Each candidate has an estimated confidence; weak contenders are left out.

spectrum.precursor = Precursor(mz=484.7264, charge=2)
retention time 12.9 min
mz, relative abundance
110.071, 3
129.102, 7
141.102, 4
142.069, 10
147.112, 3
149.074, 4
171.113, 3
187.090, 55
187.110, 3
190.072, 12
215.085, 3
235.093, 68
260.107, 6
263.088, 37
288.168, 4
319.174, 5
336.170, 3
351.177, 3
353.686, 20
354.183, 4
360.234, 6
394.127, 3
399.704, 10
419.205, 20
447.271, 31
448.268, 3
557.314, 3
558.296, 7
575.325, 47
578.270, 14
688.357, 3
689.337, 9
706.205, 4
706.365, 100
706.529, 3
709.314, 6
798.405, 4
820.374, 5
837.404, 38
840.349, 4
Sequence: MMMQSGRK
Reliability: high
Alternatives: -
Elemental formula: C37H69N13O11S3
Theoretical neutral mass: 967.4402 Da
Error: -2.0 ppm
Precursor neutral mass: 967.438 Da
Explained peaks:
129.102 y1-18
147.112 y1
235.093 a2
260.107 int MQ
263.088 b2
288.168 y5^2+
353.686 y6^2+
360.234 y3
394.127 b3
419.205 y7^2+
447.271 y4
557.314 y5-18
558.296 y5-17
575.325 y5
688.357 y6-18
689.337 y6-17
706.365 y6
820.374 y7-17
837.404 y7

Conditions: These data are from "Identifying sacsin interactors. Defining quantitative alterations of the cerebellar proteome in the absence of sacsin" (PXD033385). The study's record names Homo sapiens and Mus musculus. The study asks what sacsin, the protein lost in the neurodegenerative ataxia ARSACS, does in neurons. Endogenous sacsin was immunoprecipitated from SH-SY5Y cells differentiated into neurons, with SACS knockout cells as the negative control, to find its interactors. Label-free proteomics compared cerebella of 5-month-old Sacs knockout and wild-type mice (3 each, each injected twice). Recorded for this sample: strain: C57BL/6; material: cerebellum; genotype: wild type; extract: whole tissue lysate (8 M urea); method: Orbitrap Exploris 480. Digestion enzyme: trypsin. Fragmented by HCD.